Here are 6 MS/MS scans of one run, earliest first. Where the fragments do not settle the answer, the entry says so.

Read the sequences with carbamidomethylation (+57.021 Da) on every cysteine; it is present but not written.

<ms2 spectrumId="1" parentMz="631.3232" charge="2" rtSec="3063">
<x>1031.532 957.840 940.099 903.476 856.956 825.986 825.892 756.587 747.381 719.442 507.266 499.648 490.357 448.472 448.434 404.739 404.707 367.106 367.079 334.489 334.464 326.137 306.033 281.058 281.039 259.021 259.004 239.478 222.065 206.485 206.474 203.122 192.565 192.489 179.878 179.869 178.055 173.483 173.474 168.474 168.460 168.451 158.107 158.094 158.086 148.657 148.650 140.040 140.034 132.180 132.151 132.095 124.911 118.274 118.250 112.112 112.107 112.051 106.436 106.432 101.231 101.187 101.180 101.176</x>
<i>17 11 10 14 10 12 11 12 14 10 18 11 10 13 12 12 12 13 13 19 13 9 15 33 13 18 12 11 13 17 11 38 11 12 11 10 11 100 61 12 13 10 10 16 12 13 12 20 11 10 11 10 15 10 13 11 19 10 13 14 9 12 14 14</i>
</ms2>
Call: MVQGVQMELAR (0.90)
Formula: C52H92N16O16S2
Mass error: -0.0 ppm
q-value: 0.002
Protein match: Probable membrane transporter protein (DVU_0149, Q72FR4)
Taxon: Nitratidesulfovibrio vulgaris
Residues whose order the peaks leave open: M1-V2, G4-V5, Q6-R11
Peak labels: 158.094 -> y1-NH3, 203.122 -> a2, 507.266 -> y9-H2O++, 747.381 -> y6, 903.476 -> y8, 1031.532 -> y9

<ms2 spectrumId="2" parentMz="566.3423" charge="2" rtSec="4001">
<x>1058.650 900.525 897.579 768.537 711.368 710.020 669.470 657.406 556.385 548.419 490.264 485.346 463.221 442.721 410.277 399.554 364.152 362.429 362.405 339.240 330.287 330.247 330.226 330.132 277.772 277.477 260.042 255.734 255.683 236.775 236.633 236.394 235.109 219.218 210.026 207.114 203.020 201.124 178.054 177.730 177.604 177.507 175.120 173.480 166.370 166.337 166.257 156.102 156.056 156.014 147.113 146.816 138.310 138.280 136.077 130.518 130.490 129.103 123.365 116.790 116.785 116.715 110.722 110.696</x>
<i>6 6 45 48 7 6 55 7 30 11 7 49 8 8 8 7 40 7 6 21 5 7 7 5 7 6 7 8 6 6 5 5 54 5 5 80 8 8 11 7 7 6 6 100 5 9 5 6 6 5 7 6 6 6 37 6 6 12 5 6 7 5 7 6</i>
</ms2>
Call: AYEVLAPLKK (0.99)
Formula: C54H90N12O14
Mass error: +0.1 ppm
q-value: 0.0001
Protein match: Methyl-accepting chemotaxis protein (DVU_1857, Q72AY3)
Taxon: Nitratidesulfovibrio vulgaris
Residues whose order the peaks leave open: A1-Y2, P7-K9
Peak labels: 129.103 -> y1-H2O, 136.077 -> Y immonium, 147.113 -> y1, 207.114 -> a2, 235.109 -> b2, 339.240 -> PLK internal, 364.152 -> b3, 410.277 -> APLK internal, 463.221 -> b4, 485.346 -> y4, 556.385 -> y5, 669.470 -> y6, 768.537 -> y7, 897.579 -> y8

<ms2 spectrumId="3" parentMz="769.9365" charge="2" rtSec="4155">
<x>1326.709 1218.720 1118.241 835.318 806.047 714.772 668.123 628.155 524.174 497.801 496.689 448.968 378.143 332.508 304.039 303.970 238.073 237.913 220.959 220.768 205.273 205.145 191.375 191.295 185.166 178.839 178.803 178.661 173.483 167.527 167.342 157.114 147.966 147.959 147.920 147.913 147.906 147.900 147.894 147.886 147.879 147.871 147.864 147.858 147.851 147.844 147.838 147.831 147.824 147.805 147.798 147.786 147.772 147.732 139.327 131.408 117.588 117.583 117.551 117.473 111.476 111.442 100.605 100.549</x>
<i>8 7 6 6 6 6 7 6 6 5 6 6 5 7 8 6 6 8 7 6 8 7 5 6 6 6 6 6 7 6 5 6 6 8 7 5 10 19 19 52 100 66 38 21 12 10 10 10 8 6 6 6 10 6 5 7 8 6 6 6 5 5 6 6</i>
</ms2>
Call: VLSGGLDANALQRPK (0.60)
Peak labels: 185.166 -> a2, 1326.709 -> y13

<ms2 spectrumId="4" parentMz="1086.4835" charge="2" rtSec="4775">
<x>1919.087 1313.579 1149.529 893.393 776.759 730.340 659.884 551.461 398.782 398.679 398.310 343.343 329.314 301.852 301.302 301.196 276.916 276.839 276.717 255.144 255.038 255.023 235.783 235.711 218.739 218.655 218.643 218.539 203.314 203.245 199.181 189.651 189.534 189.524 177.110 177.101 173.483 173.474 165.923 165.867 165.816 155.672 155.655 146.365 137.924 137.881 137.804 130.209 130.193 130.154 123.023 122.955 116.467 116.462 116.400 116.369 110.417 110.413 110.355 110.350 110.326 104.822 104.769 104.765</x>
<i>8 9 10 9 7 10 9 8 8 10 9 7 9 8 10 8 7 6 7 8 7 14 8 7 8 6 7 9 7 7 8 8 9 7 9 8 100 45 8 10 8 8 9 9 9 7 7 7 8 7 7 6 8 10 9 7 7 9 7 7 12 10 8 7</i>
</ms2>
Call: IIGDNTDMYAQGYFAYDSK (0.60)
Peak labels: 199.181 -> a2, 730.340 -> y6, 893.393 -> y7, 1149.529 -> y10

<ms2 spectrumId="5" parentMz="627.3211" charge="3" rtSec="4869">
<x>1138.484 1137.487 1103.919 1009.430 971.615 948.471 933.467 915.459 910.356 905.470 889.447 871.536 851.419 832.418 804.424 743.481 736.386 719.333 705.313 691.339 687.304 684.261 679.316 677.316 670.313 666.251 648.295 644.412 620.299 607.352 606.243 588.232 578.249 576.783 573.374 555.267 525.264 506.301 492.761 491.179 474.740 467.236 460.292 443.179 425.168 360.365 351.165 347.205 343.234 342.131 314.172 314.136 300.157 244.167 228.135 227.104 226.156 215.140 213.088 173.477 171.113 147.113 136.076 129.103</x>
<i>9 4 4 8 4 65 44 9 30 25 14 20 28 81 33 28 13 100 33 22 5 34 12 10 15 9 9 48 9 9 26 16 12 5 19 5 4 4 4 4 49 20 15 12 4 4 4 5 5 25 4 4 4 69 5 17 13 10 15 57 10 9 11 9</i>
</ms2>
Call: HEGDTGSPEVQVALLTAR (0.90)
Formula: C79H130N24O29
Mass error: -1.1 ppm
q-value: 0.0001
Protein match: Small ribosomal subunit protein uS15 (rpsO, Q72ER5)
Taxon: Nitratidesulfovibrio vulgaris
Residues whose order the peaks leave open: H1-S7, P8-E9, T16-R18
Peak labels: 347.205 -> y3, 460.292 -> y4, 573.374 -> y5, 644.412 -> y6, 666.251 -> b7-H2O, 684.261 -> b7, 743.481 -> y7, 871.536 -> y8, 910.356 -> b9, 1009.430 -> b10, 1137.487 -> b11

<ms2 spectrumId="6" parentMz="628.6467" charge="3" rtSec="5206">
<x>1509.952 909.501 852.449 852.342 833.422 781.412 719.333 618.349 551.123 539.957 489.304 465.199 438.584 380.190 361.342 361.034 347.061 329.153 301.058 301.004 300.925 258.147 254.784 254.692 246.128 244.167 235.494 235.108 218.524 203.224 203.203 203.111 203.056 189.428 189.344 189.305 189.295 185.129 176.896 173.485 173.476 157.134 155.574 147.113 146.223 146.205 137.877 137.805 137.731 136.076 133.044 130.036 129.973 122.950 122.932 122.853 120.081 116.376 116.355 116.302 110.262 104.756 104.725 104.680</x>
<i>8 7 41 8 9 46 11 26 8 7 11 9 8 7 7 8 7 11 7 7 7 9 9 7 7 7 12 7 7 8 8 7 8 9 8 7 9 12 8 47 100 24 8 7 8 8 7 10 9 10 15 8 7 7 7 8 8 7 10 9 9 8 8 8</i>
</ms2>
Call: ALMDTGAVCIAYETIQK (0.90)
Formula: C81H134N20O27S2
Mass error: +0.7 ppm
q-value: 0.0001
Protein match: Alanine dehydrogenase (ald, Q72EK7)
Taxon: Nitratidesulfovibrio vulgaris
Residues whose order the peaks leave open: A1-L2, M3-I10, T14-Q16
Peak labels: 133.044 -> C(cam) immonium, 136.076 -> Y immonium, 147.113 -> y1, 157.134 -> a2, 185.129 -> b2, 258.147 -> y2-NH3, 465.199 -> AYET internal, 489.304 -> y4, 618.349 -> y5, 781.412 -> y6, 852.449 -> y7

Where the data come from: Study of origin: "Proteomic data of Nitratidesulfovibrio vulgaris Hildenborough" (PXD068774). The sample comes from Nitratidesulfovibrio vulgaris str. Hildenborough. The protease here was trypsin. MS instrument: Orbitrap Fusion | fragmentation: HCD.